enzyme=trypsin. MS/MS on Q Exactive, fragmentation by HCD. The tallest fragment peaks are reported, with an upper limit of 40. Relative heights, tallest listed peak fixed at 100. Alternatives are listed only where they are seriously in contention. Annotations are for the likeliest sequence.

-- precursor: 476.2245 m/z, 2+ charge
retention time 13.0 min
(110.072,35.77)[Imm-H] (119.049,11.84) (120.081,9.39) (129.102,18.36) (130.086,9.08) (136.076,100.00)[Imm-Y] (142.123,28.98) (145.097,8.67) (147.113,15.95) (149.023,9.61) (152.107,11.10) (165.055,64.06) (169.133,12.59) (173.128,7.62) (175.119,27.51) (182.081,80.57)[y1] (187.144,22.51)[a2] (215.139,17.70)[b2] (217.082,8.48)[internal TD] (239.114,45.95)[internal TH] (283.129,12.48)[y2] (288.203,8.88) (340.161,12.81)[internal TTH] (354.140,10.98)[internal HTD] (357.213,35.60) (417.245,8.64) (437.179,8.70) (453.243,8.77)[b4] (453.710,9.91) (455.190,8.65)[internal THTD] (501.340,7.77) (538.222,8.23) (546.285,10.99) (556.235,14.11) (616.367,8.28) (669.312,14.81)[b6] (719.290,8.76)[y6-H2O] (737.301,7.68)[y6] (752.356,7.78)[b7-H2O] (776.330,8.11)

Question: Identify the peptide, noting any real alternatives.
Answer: LTTHTDTY
Reliability: 0.95

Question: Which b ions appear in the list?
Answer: b2, b4 and b6.

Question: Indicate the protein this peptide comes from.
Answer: Complement C3 (LOC106595495, A0A1S3QRL5), residues 1551 to 1558; the same sequence is also encoded elsewhere (other genes: 2).

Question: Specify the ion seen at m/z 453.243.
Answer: m/z 453.243 represents b4, namely the first 4 residues (LTTH), charge 1+.